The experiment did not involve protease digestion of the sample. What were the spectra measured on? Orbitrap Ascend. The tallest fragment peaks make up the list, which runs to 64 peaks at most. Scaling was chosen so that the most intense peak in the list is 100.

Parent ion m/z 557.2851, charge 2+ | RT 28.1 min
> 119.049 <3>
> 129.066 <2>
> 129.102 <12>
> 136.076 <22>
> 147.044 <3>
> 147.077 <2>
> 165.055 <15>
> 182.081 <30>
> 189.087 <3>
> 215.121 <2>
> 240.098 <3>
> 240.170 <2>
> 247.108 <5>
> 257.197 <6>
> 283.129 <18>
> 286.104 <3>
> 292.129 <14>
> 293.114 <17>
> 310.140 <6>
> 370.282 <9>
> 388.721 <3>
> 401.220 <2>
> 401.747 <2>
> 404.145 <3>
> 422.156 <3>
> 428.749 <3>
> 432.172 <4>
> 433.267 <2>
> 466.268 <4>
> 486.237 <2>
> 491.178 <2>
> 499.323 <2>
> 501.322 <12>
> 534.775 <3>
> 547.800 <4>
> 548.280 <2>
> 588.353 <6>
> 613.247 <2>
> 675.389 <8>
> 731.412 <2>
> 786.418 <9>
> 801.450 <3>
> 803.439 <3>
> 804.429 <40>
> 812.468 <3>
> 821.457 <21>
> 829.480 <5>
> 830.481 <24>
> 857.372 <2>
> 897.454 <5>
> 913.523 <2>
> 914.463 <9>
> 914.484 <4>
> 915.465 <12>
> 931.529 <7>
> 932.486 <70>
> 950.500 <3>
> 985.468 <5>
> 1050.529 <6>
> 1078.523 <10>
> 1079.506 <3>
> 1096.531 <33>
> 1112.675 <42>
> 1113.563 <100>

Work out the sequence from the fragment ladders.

The 2+ precursor ion, m/z 557.2851, has neutral mass 1112.556 Da.

y ladder as read from the C-terminus, with water plus a proton (19.018) as the base:
y1 182.081: +163.063 = Y
y2 310.140: +128.059 = Q
y(n) 613.247: +303.107 = a gap (residues unknown)
y(n) 857.372: +244.125 = a gap consistent with F + P, or L/I + M
y(n) 985.468: +128.096 = K
Subtract the last y ion from the whole peptide (MH+): 128.09 = K

b ladder (N-terminus first), start = proton (1.007):
b2 257.197: +256.190 = perhaps K + K
b3 370.282: +113.085 = L/I
b4 501.322: +131.040 = M
b5 588.353: +87.031 = S
b6 675.389: +87.036 = S
b7 804.429: +129.040 = E
b8 932.486: +128.057 = Q
From the final b ion to the full peptide (MH+, water subtracted): 163.07 = Y

The matching sequence is KKLMSSEQY, which has a calculated mass of 1112.554 Da. The masses do not tell L from I, so that choice is not read from the ladders.

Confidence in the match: 0.99
Matched peaks: 182.081 y1 +Y, 310.140 y2 +Q, 613.247 y5 +SSE, 857.372 y7 +LM, 985.468 y8 +K, 257.197 b2 +KK, 370.282 b3 +L, 501.322 b4 +M, 588.353 b5 +S, 675.389 b6 +S, 804.429 b7 +E, 932.486 b8 +Q, 292.129 y2-H2O, 293.114 y2-NH3, 422.156 y3-NH3, 240.170 b2-NH3, 786.418 b7-H2O, 914.484 b8-H2O, 915.465 b8-NH3, 548.280 p-H2O++, 1113.563 p, 432.172 int(SSEQ), 136.076 Imm-Y